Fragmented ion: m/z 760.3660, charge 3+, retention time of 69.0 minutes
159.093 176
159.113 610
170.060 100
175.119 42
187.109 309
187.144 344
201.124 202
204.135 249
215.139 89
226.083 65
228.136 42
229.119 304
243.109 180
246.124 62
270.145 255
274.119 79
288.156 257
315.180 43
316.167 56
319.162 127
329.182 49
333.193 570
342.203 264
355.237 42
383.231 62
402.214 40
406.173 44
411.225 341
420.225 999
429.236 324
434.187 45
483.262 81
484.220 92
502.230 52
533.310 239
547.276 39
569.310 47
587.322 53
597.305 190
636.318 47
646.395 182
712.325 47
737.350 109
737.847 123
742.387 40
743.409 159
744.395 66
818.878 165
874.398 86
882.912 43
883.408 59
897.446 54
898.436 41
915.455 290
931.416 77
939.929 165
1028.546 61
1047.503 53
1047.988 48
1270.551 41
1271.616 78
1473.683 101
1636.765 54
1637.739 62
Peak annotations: 204.135: y2 | 319.162: y3 | 434.187: y4 | 547.276: y5 | 915.455: y8 | 1028.546: y9 | 1271.616: y11 | 636.318: y11(2+) | 1473.683: y13 | 737.350: y13(2+) | 1636.765: y14 | 818.878: y14(2+) | 882.912: y15(2+) | 939.929: y16(2+) | 187.109: b2 | 288.156: b3 | 897.446: y8-18 | 898.436: y8-17 | 874.398: y15-17(2+) | 931.416: y16-17(2+) | 270.145: b3-18 | 383.231: b4-18 | 159.113: a2 | 329.182: internal TIN | 406.173: internal NQY | 597.305: internal PRDID | 712.325: internal PRDIDD | 737.847: y13(2+) M+1 | 883.408: y15(2+) M+1
Matches:
#1 SVTINQYSDNEIPRDIDDGK (confidence 99%)
Mods: none
Formula: C95H151N27O38
Precursor mass error: +2.1 ppm
Share of listed intensity explained: 41%
Bond coverage: 13 of 19
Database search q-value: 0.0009
Neutral mass: 2278.076 Da

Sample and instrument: Origin (species): Bombyx mori. The sample: material: whole animal; time: pupa, day 3 post-pupation; stage: pupa. Digestion enzyme: trypsin. MS2 spectra: HCD, acquired on Orbitrap Exploris 480.